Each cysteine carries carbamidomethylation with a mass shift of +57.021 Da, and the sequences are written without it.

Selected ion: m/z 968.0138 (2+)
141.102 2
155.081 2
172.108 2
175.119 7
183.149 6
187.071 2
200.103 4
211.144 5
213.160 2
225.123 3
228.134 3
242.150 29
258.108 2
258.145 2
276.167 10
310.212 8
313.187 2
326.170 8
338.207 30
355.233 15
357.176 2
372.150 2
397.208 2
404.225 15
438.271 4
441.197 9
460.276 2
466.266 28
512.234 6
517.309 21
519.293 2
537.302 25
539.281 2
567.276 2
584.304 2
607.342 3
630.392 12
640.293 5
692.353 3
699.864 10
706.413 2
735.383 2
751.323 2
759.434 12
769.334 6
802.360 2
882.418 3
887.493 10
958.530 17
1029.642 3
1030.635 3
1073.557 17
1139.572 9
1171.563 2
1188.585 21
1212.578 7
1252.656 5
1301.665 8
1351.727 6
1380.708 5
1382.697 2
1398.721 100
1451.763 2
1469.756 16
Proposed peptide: (-17.03)-QLLQAPLDDAQEILQTR (0.99)
PTMs: cyclisation to pyroglutamate on the N-terminus | Cleavages seen: 15 of 16 | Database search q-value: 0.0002 | Protein: Protein transport protein SEC23 (sec23b, A0A8C4IAY9) | Protein positions: 684-700 | Protein's organism: Dicentrarchus labrax | Order not shown by the fragments: Q1-L2
Assignments: 172.11 -> internal-QA-CO, 175.12 -> y1, 183.15 -> internal-PL-CO, 187.07 -> internal-DA, 200.10 -> internal-QA, 211.14 -> internal-PL, 225.12 -> b2, 242.15 -> internal-LQ, 258.11 -> internal-QE, 276.17 -> y2, 310.21 -> a3, 313.19 -> internal-LQA, 326.17 -> internal-PLD, 338.21 -> b3, 355.23 -> internal-LLQ, 397.21 -> internal-APLD, 404.23 -> y3, 438.27 -> a4, 441.20 -> internal-PLDD, 466.27 -> b4, 512.23 -> internal-PLDDA, 517.31 -> y4, 519.29 -> b5-H2O, 537.30 -> b5, 630.39 -> y5, 640.29 -> internal-PLDDAQ, 699.86 -> y12²⁺, 735.38 -> y13²⁺, 759.43 -> y6, 887.49 -> y7, 958.53 -> y8, 1073.56 -> y9, 1171.56 -> y10-NH3, 1188.59 -> y10, 1301.67 -> y11, 1380.71 -> y12-H2O, 1398.72 -> y12, 1469.76 -> y13

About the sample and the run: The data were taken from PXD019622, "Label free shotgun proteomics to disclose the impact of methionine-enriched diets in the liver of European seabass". Source species: Dicentrarchus labrax. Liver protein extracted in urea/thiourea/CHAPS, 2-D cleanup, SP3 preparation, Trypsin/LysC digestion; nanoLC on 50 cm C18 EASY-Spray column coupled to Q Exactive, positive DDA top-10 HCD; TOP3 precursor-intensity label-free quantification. The sample: material: liver; time: 85 days of feeding. Digestion was done with trypsin. Measurements were performed with Q Exactive as the instrument.